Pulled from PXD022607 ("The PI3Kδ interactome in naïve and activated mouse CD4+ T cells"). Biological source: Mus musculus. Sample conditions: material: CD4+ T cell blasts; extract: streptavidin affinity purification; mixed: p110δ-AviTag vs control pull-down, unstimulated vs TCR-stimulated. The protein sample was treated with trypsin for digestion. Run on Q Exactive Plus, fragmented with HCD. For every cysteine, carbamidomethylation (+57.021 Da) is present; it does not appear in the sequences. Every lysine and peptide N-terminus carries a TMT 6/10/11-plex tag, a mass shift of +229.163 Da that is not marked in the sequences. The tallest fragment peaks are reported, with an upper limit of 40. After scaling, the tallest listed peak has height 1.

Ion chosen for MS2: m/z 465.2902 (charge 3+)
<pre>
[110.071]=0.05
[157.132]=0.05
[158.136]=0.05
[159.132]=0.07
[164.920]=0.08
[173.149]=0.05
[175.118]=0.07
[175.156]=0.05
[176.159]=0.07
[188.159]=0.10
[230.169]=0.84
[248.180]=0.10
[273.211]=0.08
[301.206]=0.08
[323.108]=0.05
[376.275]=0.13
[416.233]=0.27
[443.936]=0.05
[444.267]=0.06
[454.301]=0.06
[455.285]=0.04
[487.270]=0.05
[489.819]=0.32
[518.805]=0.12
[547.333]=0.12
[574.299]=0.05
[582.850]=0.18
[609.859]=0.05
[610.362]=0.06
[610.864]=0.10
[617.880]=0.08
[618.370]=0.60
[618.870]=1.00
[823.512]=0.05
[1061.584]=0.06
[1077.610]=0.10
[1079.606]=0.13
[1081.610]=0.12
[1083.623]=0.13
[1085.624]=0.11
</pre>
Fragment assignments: 376.275 (y1 +K); 454.301 (y4²⁺ +SSK); 489.819 (y5²⁺ +A); 547.333 (y6²⁺ +D); 301.206 (b1 +A); 416.233 (b2 +D); 487.270 (b3 +A); 574.299 (b4 +S); 273.211 (a1); 230.169 (tag ion)
Proposed peptide: ADASSKK
Confidence: firm
Mods: only the fixed ones | Chemical formula: C52[13C]12H111N12[15N]3O18 | Observed mass: 1392.849 Da